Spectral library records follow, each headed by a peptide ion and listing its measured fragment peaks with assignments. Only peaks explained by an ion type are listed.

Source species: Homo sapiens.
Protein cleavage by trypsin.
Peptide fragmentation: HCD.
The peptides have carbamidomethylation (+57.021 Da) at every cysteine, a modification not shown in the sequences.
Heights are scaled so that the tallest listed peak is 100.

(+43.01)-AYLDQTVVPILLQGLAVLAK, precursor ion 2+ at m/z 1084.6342
136.075 41 Y immonium
147.112 4 y1
183.149 5 int(PI-CO)
211.144 5 int(PI)
212.103 7 int(QT-H2O)
218.149 5 y2
229.117 5 int(LD)
230.113 6 int(QT)
244.092 4 int(DQ)
249.158 6 int(YL-CO)
277.154 6 int(YL)
278.113 66 b2
324.228 11 int(PIL)
327.129 12 int(DQT-H2O)
331.233 10 y3
345.139 7 int(DQT)
355.235 4 int(LLQ)
357.176 11 int(LDQ)
363.202 7 a3
391.196 38 b3
392.179 27 int(YLD)
430.302 6 y4
437.311 7 int(PILL)
501.339 7 y5
506.223 18 b4
520.240 8 int(YLDQ)
565.372 12 int(PILLQ)
622.390 5 int(PILLQG)
634.281 5 b5
671.442 15 y7
717.318 79 b6-H2O
735.329 20 b6
782.476 4 y8-NH3
799.503 6 y8
816.386 32 b7-H2O
912.585 8 y9
1025.672 8 y10
1235.805 100 y12
1334.872 43 y13
1433.942 13 y14
1534.982 6 y15
1535.988 7 y15 iso1
Posterior probability: 99%